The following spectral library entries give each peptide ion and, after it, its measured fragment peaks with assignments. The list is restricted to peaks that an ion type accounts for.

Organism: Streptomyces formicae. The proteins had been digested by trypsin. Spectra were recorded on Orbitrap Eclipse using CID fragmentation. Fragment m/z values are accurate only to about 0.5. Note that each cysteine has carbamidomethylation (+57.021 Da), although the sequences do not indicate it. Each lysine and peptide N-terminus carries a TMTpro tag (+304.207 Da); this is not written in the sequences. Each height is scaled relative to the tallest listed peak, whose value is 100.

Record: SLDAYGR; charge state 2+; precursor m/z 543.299
215.14 : 4 (y2-NH3);
378.12 : 6 (y3-NH3);
466.24 : 100 (y4);
534.32 : 61 (parent-H2O(2+));
620.41 : 100 (b3);
621.27 : 4 (b3 M+1);
691.45 : 13 (b4);
854.49 : 13 (b5);
911.47 : 10 (b6)
Probability correct: 95%

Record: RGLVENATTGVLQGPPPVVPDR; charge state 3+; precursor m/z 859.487
387.20 : 16 (y3);
390.17 : 6 (y7(2+));
438.76 : 24 (y8(2+));
486.27 : 13 (y4);
522.77 : 6 (b7(2+));
573.37 : 6 (b8(2+));
652.35 : 23 (b10(2+));
682.38 : 13 (y6);
701.92 : 65 (b11(2+));
758.01 : 6 (y15-H2O(2+));
758.44 : 47 (b12(2+));
762.33 : 4 (y7-NH3);
779.46 : 16 (y7);
822.48 : 100 (b13(2+));
841.49 : 6 (b5-H2O);
841.93 : 10 (b14-H2O(2+));
851.33 : 8 (b14(2+));
876.53 : 61 (y8);
877.48 : 18 (y8 M+1);
899.45 : 7 (b15(2+));
933.52 : 85 (y9);
934.51 : 28 (y9 M+1);
1044.50 : 16 (y10-NH3 or b7);
1046.01 : 30 (b18(2+));
1061.57 : 31 (y10);
1062.57 : 11 (y10 M+1);
1095.55 : 48 (b19(2+));
1174.68 : 28 (y11);
1175.69 : 11 (y11 M+1);
1202.17 : 12 (b21(2+));
1402.75 : 13 (b11);
1403.76 : 5 (b11 M+1);
1515.86 : 10 (b12);
1643.98 : 5 (b13);
1700.90 : 17 (b14 or y17-NH3)
Probability correct: 99%

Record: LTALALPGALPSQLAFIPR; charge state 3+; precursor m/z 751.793
272.13 : 24 (y2);
385.25 : 27 (y3);
386.30 : 8 (y3 M+1);
387.72 : 15 (b5(2+));
444.31 : 21 (b6(2+));
514.85 : 16 (y9(2+));
521.33 : 14 (b8(2+));
532.36 : 23 (y4);
533.36 : 7 (y4 M+1);
556.84 : 66 (b9(2+));
603.37 : 11 (y5);
613.40 : 48 (b10(2+));
683.94 : 57 (y13(2+));
703.55 : 7 (b4);
716.40 : 11 (y6);
774.50 : 22 (b5);
775.55 : 12 (b5 M+1);
826.03 : 11 (b14(2+));
862.03 : 35 (b15(2+));
887.64 : 100 (b6);
888.61 : 56 (b6 M+1);
935.52 : 53 (b16(2+));
992.10 : 85 (b17(2+));
1028.60 : 84 (y9);
1112.76 : 7 (b9);
1141.69 : 5 (y10);
1225.75 : 14 (b10);
1226.75 : 13 (b10 M+1);
1366.72 : 14 (y13);
1367.77 : 14 (y13 M+1)
Probability correct: 99%

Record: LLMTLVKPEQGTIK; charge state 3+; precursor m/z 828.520
418.30 : 24 (b1);
451.24 : 21 (y1);
564.36 : 16 (y2);
662.41 : 14 (b3);
665.44 : 21 (y3);
704.45 : 100 (b7(2+));
755.37 : 49 (y8(2+));
763.52 : 36 (b4);
804.52 : 20 (y9(2+));
876.41 : 11 (b5);
881.56 : 11 (b10(2+));
912.01 : 22 (y11(2+));
961.07 : 15 (b12(2+));
975.62 : 28 (b6);
977.56 : 17 (y12(2+));
1017.61 : 19 (b13(2+));
1034.13 : 24 (y13(2+));
1076.64 : 95 (y7);
1077.60 : 68 (y7 M+1)
Probability correct: 99%